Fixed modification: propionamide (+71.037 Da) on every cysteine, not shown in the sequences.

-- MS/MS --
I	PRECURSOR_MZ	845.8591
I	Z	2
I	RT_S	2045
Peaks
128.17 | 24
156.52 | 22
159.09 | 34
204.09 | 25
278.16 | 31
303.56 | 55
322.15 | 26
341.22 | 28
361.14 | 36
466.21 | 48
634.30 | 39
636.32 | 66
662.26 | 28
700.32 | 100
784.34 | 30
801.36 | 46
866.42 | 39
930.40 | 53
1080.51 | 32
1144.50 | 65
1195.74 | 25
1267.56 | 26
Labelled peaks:
- y2 +M(ox)R, 322.15
- y4 +GS, 466.21
- y6 +PH, 700.32
- y7 +T, 801.36
- y8 +E, 930.40
- y10 +DV, 1144.50
- b4, 361.14
- y7-NH3, 784.34
- y10-CH4SO, 1080.51
- imm. W, 159.09
Putative IDs:
1. SDGTWDVETPHGSM(ox)R - almost certain
Chemical formula: C69H103N21O27S
Mass error: -1.0 ppm
Share of listed intensity explained: 54%
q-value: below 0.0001
Source protein: Dimethylglycine dehydrogenase (DMGDH, F1MDJ6)
Protein's organism: Bos taurus
Observed mass: 1689.704 Da
Order taken from the database: S1-T4, D6-V7, P10-H11, G12-S13, M14-R15

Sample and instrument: The biological source of the sample is Bos taurus. Experimental condition: strain: German Holstein; material: kidney cortex and medulla; medium: total mixed ration, 15% crude protein. Enzymatic digestion was performed using trypsin. Instrument: Q Exactive HF.